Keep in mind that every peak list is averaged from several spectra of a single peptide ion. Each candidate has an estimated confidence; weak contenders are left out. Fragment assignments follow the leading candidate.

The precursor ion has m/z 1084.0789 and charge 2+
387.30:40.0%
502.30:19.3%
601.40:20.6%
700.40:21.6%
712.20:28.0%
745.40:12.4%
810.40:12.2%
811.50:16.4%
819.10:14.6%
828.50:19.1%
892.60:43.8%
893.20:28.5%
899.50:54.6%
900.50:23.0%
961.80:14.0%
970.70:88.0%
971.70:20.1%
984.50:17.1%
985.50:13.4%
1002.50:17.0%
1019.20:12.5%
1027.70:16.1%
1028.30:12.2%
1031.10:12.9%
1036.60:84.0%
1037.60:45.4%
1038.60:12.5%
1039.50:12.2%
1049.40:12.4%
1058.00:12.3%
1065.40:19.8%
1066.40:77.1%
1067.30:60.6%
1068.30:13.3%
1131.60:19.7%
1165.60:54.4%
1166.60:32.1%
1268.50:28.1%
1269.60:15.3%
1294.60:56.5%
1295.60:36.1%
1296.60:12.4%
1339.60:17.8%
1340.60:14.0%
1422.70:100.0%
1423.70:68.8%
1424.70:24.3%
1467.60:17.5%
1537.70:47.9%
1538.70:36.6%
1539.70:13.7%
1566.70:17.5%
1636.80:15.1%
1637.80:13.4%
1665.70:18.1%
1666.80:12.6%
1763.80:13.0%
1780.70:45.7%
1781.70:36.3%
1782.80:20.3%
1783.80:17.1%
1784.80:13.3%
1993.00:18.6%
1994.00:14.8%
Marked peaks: y12 (1422.70); y17^2 (970.70); y9 (1036.60); y12 iso1 (1423.70); y11 (1294.60); y8 (899.50); y10 (1165.60); y13 (1537.70); y9 iso1 (1037.60); y15^2 (892.60); y3 (387.30); y13 iso1 (1538.70); y11 iso1 (1295.60); y10 iso1 (1166.60); b11 (1268.50); y12^2 (712.20); y8 iso1 (900.50); y6 (700.40); y5 (601.40); b10 (1131.60); y4 (502.30); y7 (828.50); b18 (1993.00); b15 (1665.70); b12 (1339.60); b13 (1467.60); b14 (1566.70); b9-H2O (984.50); b9 (1002.50); y7-NH3 (811.50); y18^2 (1027.70); b11 iso1 (1269.60); y14 (1636.80); b18 iso1 (1994.00); y14^2 (819.10); b12 iso1 (1340.60); y14 iso1 (1637.80); b16-NH3 (1763.80); b15 iso1 (1666.80); b7 (745.40)
Best candidate: INGVFVDKEEHAQVVDLVR - 0.99
PTMs: none
Theoretical neutral mass: 2166.1433 Da
Share of listed intensity explained: 70%
Backbone bonds with an ion: 16 of 18
Source protein: Na(+)/H(+) exchange regulatory cofactor NHE-RF3 (Pdzk1, Q9JJ40)
Position in protein: 58-76
Protein's organism: Rattus norvegicus
Residues whose order the peaks leave open: G3-V4, L17-V18

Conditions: The analysed material came from Rattus norvegicus. Frag. method: CID. The fragment scans are low resolution (about ±0.5 m/z).